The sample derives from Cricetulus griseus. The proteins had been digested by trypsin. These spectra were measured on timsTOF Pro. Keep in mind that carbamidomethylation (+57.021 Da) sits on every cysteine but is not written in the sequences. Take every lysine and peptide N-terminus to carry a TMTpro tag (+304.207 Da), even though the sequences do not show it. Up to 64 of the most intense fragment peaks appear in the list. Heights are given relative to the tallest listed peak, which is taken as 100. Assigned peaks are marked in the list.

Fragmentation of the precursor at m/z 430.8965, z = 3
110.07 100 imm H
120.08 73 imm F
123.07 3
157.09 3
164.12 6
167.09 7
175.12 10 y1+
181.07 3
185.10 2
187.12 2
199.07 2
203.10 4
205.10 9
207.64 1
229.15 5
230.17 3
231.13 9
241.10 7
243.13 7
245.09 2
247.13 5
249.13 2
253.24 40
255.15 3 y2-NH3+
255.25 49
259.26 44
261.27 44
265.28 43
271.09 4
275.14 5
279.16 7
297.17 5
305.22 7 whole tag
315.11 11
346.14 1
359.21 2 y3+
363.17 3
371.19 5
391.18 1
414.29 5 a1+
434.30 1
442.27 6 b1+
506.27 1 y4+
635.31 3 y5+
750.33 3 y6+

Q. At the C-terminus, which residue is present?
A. Arginine, written R.

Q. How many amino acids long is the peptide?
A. 8 residues.

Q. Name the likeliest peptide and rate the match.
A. HVDEFSPR
Posterior probability: 0.99

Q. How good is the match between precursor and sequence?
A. A theoretical m/z of 430.8969 puts the error at -0.9 ppm.

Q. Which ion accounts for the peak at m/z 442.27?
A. The signal at m/z 442.27 corresponds to b1+, namely the first residue (H), charge 1+.

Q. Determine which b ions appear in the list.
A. b1.